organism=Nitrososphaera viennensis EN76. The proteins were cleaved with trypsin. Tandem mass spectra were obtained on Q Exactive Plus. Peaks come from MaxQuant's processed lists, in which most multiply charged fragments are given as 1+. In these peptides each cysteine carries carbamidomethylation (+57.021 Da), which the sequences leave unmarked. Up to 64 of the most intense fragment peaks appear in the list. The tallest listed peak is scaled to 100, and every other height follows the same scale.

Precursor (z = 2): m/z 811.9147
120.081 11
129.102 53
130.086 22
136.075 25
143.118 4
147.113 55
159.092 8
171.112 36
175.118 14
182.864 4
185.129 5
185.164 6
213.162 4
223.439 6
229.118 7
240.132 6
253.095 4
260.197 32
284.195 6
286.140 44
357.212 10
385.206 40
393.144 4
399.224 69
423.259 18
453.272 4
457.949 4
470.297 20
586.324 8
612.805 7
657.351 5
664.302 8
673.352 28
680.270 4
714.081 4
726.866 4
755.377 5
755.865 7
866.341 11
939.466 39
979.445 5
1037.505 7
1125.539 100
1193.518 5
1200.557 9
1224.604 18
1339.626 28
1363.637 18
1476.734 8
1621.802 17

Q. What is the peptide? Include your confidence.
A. LGLDVWEHSYYLK (99%)

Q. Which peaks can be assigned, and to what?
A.
129.102	y1-H2O
130.086	y1-NH3
136.075	imm. Y
143.118	a2
147.113	y1
159.092	imm. W
171.112	b2
229.118	int. LD
260.197	y2
284.195	b3
286.140	int. GLD
385.206	int. GLDV
399.224	b4
423.259	y3
586.324	y4
612.805	y9^2+
673.352	y5
726.866	y11^2+
755.377	y12^2+
939.466	y7
1037.505	b9
1125.539	y8
1200.557	b10
1224.604	y9
1339.626	y10
1363.637	b11
1476.734	b12

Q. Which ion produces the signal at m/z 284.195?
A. m/z 284.195 is labelled b3, which refers to the first 3 residues (LGL), charge 1+.